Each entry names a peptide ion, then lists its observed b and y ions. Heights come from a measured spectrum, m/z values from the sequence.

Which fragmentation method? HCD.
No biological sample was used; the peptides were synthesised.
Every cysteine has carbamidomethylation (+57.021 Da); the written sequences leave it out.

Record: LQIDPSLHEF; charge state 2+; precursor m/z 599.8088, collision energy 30
Mz = 242.150 | ab = 100 | assignment = b2 / Mz = 729.357 | ab = 83 | assignment = y6 /
Mz = 957.468 | ab = 53 | assignment = y8 / Mz = 166.086 | ab = 38 | assignment = y1 /
Mz = 432.188 | ab = 33 | assignment = y3 / Mz = 844.384 | ab = 24 | assignment = y7 /
Mz = 365.182 | ab = 10 | assignment = y6^2 / Mz = 545.272 | ab = 6 | assignment = y4 /
Mz = 355.234 | ab = 5 | assignment = b3 / Mz = 632.304 | ab = 5 | assignment = y5 /
Mz = 470.261 | ab = 4 | assignment = b4 / Mz = 517.269 | ab = 4 | assignment = b9^2 /
Mz = 543.267 | ab = 3 | assignment = y9^2 / Mz = 1033.531 | ab = 2 | assignment = b9

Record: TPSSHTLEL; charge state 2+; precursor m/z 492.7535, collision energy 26
Mz = 427.206 | ab = 100 | assignment = b8^2 / Mz = 442.230 | ab = 71 | assignment = y8^2 /
Mz = 853.405 | ab = 51 | assignment = b8 / Mz = 132.102 | ab = 39 | assignment = y1 /
Mz = 724.362 | ab = 39 | assignment = b7 / Mz = 786.399 | ab = 31 | assignment = y7 /
Mz = 199.108 | ab = 20 | assignment = b2 / Mz = 261.145 | ab = 20 | assignment = y2 /
Mz = 362.685 | ab = 16 | assignment = b7^2 / Mz = 883.452 | ab = 13 | assignment = y8 /
Mz = 611.278 | ab = 10 | assignment = b6 / Mz = 510.231 | ab = 9 | assignment = b5 /
Mz = 306.143 | ab = 5 | assignment = b6^2

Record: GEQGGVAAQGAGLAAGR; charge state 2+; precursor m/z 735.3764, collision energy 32
Mz = 942.512 | ab = 100 | assignment = y11 / Mz = 871.474 | ab = 61 | assignment = y10 /
Mz = 672.379 | ab = 51 | assignment = y8 / Mz = 800.437 | ab = 36 | assignment = y9 /
Mz = 1155.623 | ab = 32 | assignment = y14 / Mz = 187.071 | ab = 17 | assignment = b2 /
Mz = 1098.601 | ab = 17 | assignment = y13 / Mz = 544.320 | ab = 16 | assignment = y6 /
Mz = 374.215 | ab = 14 | assignment = y4 / Mz = 1041.580 | ab = 14 | assignment = y12 /
Mz = 175.119 | ab = 10 | assignment = y1 / Mz = 232.140 | ab = 10 | assignment = y2 /
Mz = 303.178 | ab = 10 | assignment = y3 / Mz = 615.357 | ab = 10 | assignment = y7 /
Mz = 315.130 | ab = 8 | assignment = b3 / Mz = 429.173 | ab = 6 | assignment = b5 /
Mz = 528.241 | ab = 5 | assignment = b6 / Mz = 372.151 | ab = 4 | assignment = b4 /
Mz = 599.278 | ab = 4 | assignment = b7 / Mz = 487.299 | ab = 3 | assignment = y5 /
Mz = 670.315 | ab = 3 | assignment = b8 / Mz = 798.374 | ab = 2 | assignment = b9 /
Mz = 1283.682 | ab = 2 | assignment = y15

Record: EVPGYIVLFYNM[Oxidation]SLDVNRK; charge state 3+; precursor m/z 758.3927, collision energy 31
Mz = 807.919 | ab = 100 | assignment = y13^2 / Mz = 758.385 | ab = 95 | assignment = y12^2 /
Mz = 701.843 | ab = 69 | assignment = y11^2 / Mz = 1023.030 | ab = 64 | assignment = y17^2 /
Mz = 516.325 | ab = 53 | assignment = y4 / Mz = 631.352 | ab = 53 | assignment = y5 /
Mz = 831.468 | ab = 51 | assignment = y7 / Mz = 864.461 | ab = 51 | assignment = y14^2 /
Mz = 628.309 | ab = 48 | assignment = y10^2 / Mz = 974.503 | ab = 43 | assignment = y16^2 /
Mz = 229.118 | ab = 42 | assignment = b2 / Mz = 1092.547 | ab = 31 | assignment = y9 /
Mz = 744.436 | ab = 29 | assignment = y6 / Mz = 1255.610 | ab = 28 | assignment = y10 /
Mz = 945.993 | ab = 27 | assignment = y15^2 / Mz = 546.777 | ab = 26 | assignment = y9^2 /
Mz = 1402.678 | ab = 22 | assignment = y11 / Mz = 417.257 | ab = 20 | assignment = y3 /
Mz = 978.504 | ab = 17 | assignment = y8 / Mz = 1515.762 | ab = 13 | assignment = y12 /
Mz = 258.666 | ab = 12 | assignment = y4^2 / Mz = 489.755 | ab = 10 | assignment = y8^2 /
Mz = 303.214 | ab = 8 | assignment = y2 / Mz = 416.238 | ab = 8 | assignment = y7^2 /
Mz = 147.113 | ab = 7 | assignment = y1 / Mz = 1614.831 | ab = 5 | assignment = y13 /
Mz = 659.340 | ab = 3 | assignment = b6 / Mz = 372.722 | ab = 2 | assignment = y6^2

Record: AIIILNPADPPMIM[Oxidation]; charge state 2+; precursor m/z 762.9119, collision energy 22
Mz = 604.283 | ab = 100 | assignment = y5 / Mz = 887.400 | ab = 61 | assignment = y8 /
Mz = 638.424 | ab = 41 | assignment = b6 / Mz = 921.540 | ab = 36 | assignment = b9 /
Mz = 166.053 | ab = 33 | assignment = y1 / Mz = 411.297 | ab = 33 | assignment = b4 /
Mz = 279.137 | ab = 30 | assignment = y2 / Mz = 524.381 | ab = 27 | assignment = b5 /
Mz = 298.213 | ab = 17 | assignment = b3 / Mz = 1001.443 | ab = 14 | assignment = y9 /
Mz = 1246.686 | ab = 11 | assignment = b12 / Mz = 719.310 | ab = 9 | assignment = y6 /
Mz = 1359.771 | ab = 7 | assignment = b13 / Mz = 1114.527 | ab = 5 | assignment = y10 /
Mz = 185.128 | ab = 4 | assignment = b2 / Mz = 507.231 | ab = 4 | assignment = y4 /
Mz = 806.513 | ab = 3 | assignment = b8 / Mz = 1227.611 | ab = 3 | assignment = y11 /
Mz = 790.347 | ab = 2 | assignment = y7 / Mz = 1018.593 | ab = 2 | assignment = b10 /
Mz = 735.476 | ab = 1 | assignment = b7